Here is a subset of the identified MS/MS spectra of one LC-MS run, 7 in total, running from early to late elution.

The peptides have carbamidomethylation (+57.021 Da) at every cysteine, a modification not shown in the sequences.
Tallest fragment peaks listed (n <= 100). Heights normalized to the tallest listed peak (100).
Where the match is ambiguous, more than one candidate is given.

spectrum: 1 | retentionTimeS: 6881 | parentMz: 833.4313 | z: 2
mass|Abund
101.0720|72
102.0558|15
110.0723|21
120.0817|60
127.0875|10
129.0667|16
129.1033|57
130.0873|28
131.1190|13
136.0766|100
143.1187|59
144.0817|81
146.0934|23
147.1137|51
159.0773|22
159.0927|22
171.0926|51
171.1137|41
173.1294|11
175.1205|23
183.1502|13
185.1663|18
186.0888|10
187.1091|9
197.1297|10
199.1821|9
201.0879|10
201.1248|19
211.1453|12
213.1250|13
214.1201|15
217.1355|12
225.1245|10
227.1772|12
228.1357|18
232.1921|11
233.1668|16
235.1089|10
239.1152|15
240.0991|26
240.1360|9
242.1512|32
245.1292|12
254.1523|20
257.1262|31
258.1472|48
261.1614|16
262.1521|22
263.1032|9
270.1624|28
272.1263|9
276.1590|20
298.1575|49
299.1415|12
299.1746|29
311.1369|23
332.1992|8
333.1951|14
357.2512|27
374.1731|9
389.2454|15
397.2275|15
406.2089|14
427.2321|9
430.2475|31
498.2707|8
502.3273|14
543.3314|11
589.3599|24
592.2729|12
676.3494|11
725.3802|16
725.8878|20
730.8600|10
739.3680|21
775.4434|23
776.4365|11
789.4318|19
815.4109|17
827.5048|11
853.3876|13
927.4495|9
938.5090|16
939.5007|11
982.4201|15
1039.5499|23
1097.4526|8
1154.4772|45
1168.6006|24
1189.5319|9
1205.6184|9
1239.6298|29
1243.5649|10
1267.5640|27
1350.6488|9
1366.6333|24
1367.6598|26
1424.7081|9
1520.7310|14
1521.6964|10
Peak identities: 101.0720 = imm(Q); 102.0558 = imm(E); 129.1033 = y1-H2O; 130.0873 = y1-NH3; 136.0766 = imm(Y); 143.1187 = a2; 147.1137 = y1; 159.0927 = imm(W); 171.1137 = b2; 258.1472 = y2-H2O; 276.1590 = y2; 299.1746 = b3; 389.2454 = y3; 427.2321 = b4; 498.2707 = b5; 502.3273 = y4; 589.3599 = y5; 739.3680 = y12-H2O++; 775.4434 = y6; 938.5090 = y7; 1039.5499 = y8; 1168.6006 = y9; 1239.6298 = y10; 1350.6488 = y11-NH3
Candidate: AVQQAETYWSLLEK
How sure: very strong, 99%
Also possible: none
Mods: none
Intensity explained: 36%
Backbone bonds with an ion: 12 of 13
Observed mass: 1664.848 Da

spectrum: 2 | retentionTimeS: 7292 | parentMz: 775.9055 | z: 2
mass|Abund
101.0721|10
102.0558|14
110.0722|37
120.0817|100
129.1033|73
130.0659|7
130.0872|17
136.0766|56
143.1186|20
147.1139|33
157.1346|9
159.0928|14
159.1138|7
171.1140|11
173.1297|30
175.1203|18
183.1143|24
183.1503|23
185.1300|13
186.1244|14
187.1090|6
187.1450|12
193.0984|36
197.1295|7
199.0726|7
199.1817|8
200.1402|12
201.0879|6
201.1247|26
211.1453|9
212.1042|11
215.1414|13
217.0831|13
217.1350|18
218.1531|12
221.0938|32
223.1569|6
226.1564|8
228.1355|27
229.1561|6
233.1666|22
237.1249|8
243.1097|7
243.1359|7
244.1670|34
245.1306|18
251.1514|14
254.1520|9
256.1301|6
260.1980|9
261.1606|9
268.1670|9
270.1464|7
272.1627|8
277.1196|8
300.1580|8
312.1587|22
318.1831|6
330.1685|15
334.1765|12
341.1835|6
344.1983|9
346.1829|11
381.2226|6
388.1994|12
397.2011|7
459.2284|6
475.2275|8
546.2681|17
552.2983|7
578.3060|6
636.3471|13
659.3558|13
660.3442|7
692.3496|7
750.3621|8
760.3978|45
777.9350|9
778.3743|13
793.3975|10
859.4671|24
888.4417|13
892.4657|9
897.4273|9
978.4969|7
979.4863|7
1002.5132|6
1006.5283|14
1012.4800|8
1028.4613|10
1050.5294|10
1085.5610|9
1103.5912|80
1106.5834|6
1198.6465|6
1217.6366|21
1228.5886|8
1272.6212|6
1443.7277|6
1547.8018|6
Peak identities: 102.0558 = imm(E); 120.0817 = imm(F); 136.0766 = imm(Y); 175.1203 = y1; 193.0984 = a2; 221.0938 = b2; 334.1765 = b3; 344.1983 = int. PFV; 346.1829 = y3; 475.2275 = y4; 546.2681 = y5; 552.2983 = y10++; 659.3558 = y6; 692.3496 = b6; 760.3978 = y7; 859.4671 = y8; 892.4657 = b8; 1006.5283 = y9; 1085.5610 = y10-H2O; 1103.5912 = y10; 1217.6366 = y11
Candidate: GYINPFVTLAENGR
How sure: very strong, 99%
Also possible: none
Mods: none
Intensity explained: 36%
Backbone bonds with an ion: 11 of 13
Observed mass: 1549.796 Da

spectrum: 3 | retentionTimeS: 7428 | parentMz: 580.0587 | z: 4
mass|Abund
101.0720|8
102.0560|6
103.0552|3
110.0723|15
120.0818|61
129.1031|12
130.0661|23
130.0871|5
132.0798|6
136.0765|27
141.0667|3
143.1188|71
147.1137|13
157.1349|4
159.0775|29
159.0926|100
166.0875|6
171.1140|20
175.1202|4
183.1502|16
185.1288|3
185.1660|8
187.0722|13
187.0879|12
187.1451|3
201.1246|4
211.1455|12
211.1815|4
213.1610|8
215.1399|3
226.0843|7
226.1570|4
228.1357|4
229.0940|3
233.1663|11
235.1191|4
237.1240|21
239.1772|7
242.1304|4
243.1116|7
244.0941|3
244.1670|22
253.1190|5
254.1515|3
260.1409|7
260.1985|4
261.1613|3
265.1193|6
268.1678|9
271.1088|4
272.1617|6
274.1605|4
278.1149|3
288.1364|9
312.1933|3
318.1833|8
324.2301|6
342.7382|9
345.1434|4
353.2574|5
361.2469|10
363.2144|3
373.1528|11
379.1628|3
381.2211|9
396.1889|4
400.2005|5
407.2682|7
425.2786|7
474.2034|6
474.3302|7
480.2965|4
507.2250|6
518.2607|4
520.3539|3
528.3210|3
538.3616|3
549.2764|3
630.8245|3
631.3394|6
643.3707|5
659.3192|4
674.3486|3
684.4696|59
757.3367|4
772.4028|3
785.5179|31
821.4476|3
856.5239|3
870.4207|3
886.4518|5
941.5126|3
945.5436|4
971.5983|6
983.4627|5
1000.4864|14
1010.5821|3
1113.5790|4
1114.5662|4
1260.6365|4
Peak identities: 101.0720 = imm(Q); 102.0560 = imm(E); 110.0723 = imm(H); 120.0818 = imm(F); 129.1031 = y1-H2O; 130.0871 = y1-NH3; 136.0765 = imm(Y); 143.1188 = a2; 147.1137 = y1; 171.1140 = b2; 226.1570 = y2-H2O; 244.1670 = y2; 254.1515 = b3-H2O; 268.1678 = int. PLG; 272.1617 = b3; 318.1833 = int. GLF; 363.2144 = y3-H2O; 379.1628 = int. TYN; 381.2211 = y3; 400.2005 = int. YVH; 480.2965 = y4; 507.2250 = int. TYNQ; 528.3210 = int. PLGLF; 549.2764 = b5; 630.8245 = y10++; 659.3192 = b6-H2O; 772.4028 = y6; 886.4518 = y7; 983.4627 = y8-NH3; 1000.4864 = y8; 1113.5790 = y9; 1260.6365 = y10
Candidate: GITYNQPLGLFINNEYVHPK
How sure: very strong, 99%
Also possible: none
Mods: none
Intensity explained: 38%
Backbone bonds with an ion: 12 of 19
Observed mass: 2316.206 Da
Another precursor seems to contribute: DAWTPILTLK (2+), giving 187.0722 = b2; 260.1985 = y2; 361.2469 = y3; 373.1528 = b3; 474.2034 = b4; 474.3302 = y4; 684.4696 = y6; 785.5179 = y7; 971.5983 = y8

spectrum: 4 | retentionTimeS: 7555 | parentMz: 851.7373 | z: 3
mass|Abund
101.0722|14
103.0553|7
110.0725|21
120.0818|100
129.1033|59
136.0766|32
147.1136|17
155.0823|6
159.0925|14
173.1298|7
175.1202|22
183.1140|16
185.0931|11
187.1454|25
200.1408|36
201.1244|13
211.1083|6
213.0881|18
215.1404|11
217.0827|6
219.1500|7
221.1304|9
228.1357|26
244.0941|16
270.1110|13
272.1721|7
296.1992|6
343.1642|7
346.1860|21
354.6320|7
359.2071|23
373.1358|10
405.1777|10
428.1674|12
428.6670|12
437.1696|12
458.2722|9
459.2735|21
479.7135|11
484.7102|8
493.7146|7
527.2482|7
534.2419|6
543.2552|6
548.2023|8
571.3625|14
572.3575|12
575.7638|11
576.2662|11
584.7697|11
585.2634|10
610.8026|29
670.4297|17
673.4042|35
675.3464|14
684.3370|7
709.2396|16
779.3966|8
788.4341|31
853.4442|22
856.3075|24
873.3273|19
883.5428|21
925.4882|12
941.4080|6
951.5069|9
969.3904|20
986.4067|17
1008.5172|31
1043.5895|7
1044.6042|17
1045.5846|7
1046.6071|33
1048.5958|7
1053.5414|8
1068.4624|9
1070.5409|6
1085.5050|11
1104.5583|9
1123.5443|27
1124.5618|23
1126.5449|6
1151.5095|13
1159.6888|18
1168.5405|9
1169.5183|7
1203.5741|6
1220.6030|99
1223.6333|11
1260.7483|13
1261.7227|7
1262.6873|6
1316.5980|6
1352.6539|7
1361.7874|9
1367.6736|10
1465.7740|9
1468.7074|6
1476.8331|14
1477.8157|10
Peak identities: 101.0722 = a1; 110.0725 = imm(H); 120.0818 = imm(F); 136.0766 = imm(Y); 173.1298 = int. VT-CO; 175.1202 = y1; 183.1140 = int. VT-H2O; 185.0931 = int. PD-CO; 187.1454 = int. TI-CO; 201.1244 = int. VT; 213.0881 = int. PD; 215.1404 = int. TI; 217.0827 = int. DT; 270.1110 = int. PDG; 346.1860 = y3; 354.6320 = b6-H2O++; 428.1674 = b7-H2O++; 428.6670 = b7-NH3++; 437.1696 = b7++; 459.2735 = y4; 484.7102 = b8-H2O++; 493.7146 = b8++; 534.2419 = b9-H2O++; 543.2552 = b9++; 548.2023 = int. PDGYD; 572.3575 = y5; 584.7697 = b10-H2O++; 585.2634 = b10-NH3++; 610.8026 = y11++; 673.4042 = y6; 684.3370 = y12++; 709.2396 = b6-NH3; 788.4341 = y7; 856.3075 = b7-NH3; 873.3273 = b7; 951.5069 = y8; 969.3904 = b8-NH3; 986.4067 = b8; 1008.5172 = y9; 1068.4624 = b9-NH3; 1085.5050 = b9; 1123.5443 = y10; 1168.5405 = b10-H2O; 1169.5183 = b10-NH3; 1203.5741 = y11-NH3; 1220.6030 = y11; 1316.5980 = b11-NH3; 1367.6736 = y12; 1468.7074 = y13
Candidate: QANCHDFIVTFPDGYDTIIGNR
How sure: very strong, 99%
Also possible: none
Mods: only the fixed ones
Intensity explained: 57%
Backbone bonds with an ion: 14 of 21
Observed mass: 2552.190 Da

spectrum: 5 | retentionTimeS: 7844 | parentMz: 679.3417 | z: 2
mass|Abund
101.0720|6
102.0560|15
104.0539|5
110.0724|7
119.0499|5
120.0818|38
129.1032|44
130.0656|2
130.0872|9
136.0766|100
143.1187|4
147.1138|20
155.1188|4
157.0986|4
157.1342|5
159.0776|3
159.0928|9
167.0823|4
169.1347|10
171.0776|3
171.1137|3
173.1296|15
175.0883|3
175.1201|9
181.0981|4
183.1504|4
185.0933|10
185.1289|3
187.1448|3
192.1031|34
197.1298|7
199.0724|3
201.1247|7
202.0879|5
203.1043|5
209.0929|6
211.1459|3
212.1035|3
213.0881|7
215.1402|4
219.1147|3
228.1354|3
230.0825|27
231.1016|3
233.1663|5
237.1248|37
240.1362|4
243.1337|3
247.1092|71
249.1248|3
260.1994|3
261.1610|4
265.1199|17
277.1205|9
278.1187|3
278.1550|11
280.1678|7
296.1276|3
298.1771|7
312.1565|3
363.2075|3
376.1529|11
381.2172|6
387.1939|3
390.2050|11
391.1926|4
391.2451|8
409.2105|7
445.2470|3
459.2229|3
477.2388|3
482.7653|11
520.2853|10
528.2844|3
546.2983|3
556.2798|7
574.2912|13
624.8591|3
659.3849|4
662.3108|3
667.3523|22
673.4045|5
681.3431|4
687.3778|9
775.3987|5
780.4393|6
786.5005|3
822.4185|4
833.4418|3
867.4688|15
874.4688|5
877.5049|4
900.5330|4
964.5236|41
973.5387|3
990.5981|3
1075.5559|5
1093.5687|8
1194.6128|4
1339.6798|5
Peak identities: 102.0560 = imm(E); 104.0539 = imm(M); 120.0818 = imm(F); 129.1032 = y1-H2O; 130.0872 = y1-NH3; 136.0766 = imm(Y); 147.1138 = y1; 157.0986 = int. PS-CO; 167.0823 = int. PS-H2O; 173.1296 = int. SI-CO; 185.0933 = int. PS; 201.1247 = int. SI; 215.1402 = int. EL-CO; 233.1663 = int. IF-CO; 237.1248 = a2; 243.1337 = int. EL; 247.1092 = b2-H2O; 249.1248 = int. FE-CO; 261.1610 = int. IF; 265.1199 = b2; 277.1205 = int. FE; 278.1550 = y2; 280.1678 = int. PSI-H2O; 298.1771 = int. PSI; 376.1529 = b3-H2O; 390.2050 = int. IFE; 445.2470 = int. PSIF; 477.2388 = int. SIFE; 482.7653 = y8++; 520.2853 = y4; 574.2912 = int. PSIFE; 667.3523 = y5; 687.3778 = int. PSIFEL; 780.4393 = y6; 867.4688 = y7; 964.5236 = y8; 1075.5559 = y9-H2O; 1093.5687 = y9; 1194.6128 = y10
Candidate: YTEPSIFELMK
How sure: very strong, 99%
Also possible: none
Mods: none
Intensity explained: 67%
Backbone bonds with an ion: 9 of 10
Observed mass: 1356.669 Da

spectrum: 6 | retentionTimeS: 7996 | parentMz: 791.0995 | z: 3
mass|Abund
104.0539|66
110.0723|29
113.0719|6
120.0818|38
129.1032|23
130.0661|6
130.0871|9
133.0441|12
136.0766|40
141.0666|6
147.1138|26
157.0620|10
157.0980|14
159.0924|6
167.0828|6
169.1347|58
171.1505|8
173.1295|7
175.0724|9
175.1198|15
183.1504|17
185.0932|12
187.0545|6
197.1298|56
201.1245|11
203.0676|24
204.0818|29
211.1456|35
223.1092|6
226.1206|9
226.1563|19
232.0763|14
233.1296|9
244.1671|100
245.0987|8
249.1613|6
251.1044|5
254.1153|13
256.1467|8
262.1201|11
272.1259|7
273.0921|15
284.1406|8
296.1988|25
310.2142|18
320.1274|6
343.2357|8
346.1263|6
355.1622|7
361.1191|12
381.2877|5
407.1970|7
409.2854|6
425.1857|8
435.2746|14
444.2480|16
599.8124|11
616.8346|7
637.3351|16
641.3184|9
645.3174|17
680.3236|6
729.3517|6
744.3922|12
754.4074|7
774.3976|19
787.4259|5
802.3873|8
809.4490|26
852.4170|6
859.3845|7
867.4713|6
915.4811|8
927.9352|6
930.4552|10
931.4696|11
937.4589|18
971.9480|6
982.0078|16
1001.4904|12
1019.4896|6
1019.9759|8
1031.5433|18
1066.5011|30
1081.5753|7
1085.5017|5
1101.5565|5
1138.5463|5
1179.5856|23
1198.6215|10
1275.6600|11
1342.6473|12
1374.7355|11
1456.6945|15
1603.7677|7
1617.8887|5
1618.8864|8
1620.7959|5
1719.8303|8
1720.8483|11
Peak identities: 120.0818 = imm(F); 129.1032 = y1-H2O; 130.0871 = y1-NH3; 136.0766 = imm(Y); 147.1138 = y1; 183.1504 = a2; 211.1456 = b2; 226.1563 = y2-H2O; 244.1671 = y2; 296.1988 = int. PVV; 310.2142 = b3; 343.2357 = y3; 346.1263 = int. TED; 381.2877 = a4; 409.2854 = b4; 641.3184 = int. PVVTED; 754.4074 = b7; 809.4490 = y13++; 982.0078 = y16++; 1031.5433 = y17++; 1617.8887 = y13; 1618.8864 = y13 13C
Candidate: IPVVTEDPFLQYRPFPEVPK
How sure: strong, 90%
Also possible: none
Mods: none
Intensity explained: 33%
Backbone bonds with an ion: 7 of 19
Observed mass: 2370.277 Da
Another precursor seems to contribute: SDMPSSYFNYIEYHSDFIR (3+), giving 175.1198 = y1; 203.0676 = b2; 435.2746 = y3; 637.3351 = y5; 774.3976 = y6; 937.4589 = y7; 1066.5011 = y8; 1179.5856 = y9; 1342.6473 = y10; 1456.6945 = y11; 1603.7677 = y12

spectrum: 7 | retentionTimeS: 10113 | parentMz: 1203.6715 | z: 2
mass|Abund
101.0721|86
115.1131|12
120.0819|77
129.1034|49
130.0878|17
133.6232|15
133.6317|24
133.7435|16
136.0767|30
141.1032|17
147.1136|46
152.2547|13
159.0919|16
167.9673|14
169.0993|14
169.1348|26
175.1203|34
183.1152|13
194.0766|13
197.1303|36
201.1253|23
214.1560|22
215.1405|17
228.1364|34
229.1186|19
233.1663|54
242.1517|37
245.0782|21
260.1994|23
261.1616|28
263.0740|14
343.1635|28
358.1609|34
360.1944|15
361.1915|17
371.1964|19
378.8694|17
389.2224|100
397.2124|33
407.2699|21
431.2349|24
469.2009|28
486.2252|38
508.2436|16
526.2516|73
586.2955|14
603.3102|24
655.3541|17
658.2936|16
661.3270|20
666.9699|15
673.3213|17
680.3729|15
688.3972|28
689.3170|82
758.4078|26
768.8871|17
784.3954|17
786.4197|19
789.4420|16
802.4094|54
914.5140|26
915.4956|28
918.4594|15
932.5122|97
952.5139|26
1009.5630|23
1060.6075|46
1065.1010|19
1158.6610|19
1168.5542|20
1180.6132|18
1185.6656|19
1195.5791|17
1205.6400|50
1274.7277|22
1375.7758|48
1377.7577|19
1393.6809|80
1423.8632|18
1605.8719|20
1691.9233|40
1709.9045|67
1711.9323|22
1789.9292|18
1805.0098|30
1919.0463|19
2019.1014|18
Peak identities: 101.0721 = imm(Q); 120.0819 = imm(F); 129.1034 = y1-H2O; 130.0878 = y1-NH3; 147.1136 = y1; 233.1663 = a2; 260.1994 = y2; 261.1616 = b2; 343.1635 = int. QVD; 358.1609 = int. VEE; 389.2224 = b3; 397.2124 = int. PAVE; 407.2699 = y3; 526.2516 = int. PAVEE; 586.2955 = b5-NH3; 603.3102 = b5; 673.3213 = int. PAVEEF; 688.3972 = y12++; 914.5140 = y8-H2O; 915.4956 = y8-NH3; 918.4594 = b8; 932.5122 = y8; 1009.5630 = y18++; 1060.6075 = y9; 1274.7277 = y11; 1375.7758 = y12; 1919.0463 = y17
Candidate: FIQVDLSDLTTIKPAVEEFLK
How sure: very strong, 99%
Also possible: none
Mods: none
Intensity explained: 42%
Backbone bonds with an ion: 12 of 20
Observed mass: 2405.328 Da

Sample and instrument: The sample comes from Candida albicans. Conditions of this sample: material: isolated mitochondria; extract: FASP trypsin digest. The protease here was trypsin. Mass spectrometer: LTQ Orbitrap Elite. Fragmentation method: HCD.